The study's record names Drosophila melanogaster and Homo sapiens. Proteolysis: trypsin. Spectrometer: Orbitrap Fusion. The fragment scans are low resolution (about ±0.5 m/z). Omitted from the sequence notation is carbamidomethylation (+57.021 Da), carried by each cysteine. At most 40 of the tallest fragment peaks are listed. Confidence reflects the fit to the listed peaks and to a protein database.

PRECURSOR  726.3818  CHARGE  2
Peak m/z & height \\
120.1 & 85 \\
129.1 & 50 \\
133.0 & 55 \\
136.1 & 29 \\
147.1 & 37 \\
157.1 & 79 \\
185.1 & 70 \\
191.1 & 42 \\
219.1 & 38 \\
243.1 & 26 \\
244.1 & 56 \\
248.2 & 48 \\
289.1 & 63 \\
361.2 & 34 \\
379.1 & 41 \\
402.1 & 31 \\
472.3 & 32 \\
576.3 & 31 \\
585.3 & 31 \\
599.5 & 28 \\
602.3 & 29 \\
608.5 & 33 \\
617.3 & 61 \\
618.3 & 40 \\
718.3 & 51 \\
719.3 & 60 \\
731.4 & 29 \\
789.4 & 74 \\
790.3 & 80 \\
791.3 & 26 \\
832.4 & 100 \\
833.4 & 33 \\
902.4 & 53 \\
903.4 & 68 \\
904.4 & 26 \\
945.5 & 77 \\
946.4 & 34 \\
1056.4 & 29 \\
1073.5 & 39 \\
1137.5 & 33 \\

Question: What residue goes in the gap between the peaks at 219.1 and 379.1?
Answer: The gap equals 160.0 and corresponds to cysteine (C) with carbamidomethylation, which has a residue mass of 160.0.

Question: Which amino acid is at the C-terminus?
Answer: Lysine, symbol K.

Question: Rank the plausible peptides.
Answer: FACQLTEQLLTK (high)

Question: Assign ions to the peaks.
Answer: [(147.1, "y1"), (248.2, "y2"), (361.2, "y3"), (731.4, "y6"), (832.4, "y7"), (945.5, "y8"), (1073.5, "y9"), (617.3, "y10^2"), (219.1, "b2"), (379.1, "b3"), (129.1, "y1-H2O"), (1056.4, "y9-NH3"), (191.1, "a2"), (602.3, "b5-H2O or y5"), (833.4, "y7 isotope"), (946.4, "y8 isotope")]

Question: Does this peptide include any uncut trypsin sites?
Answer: No missed cleavages.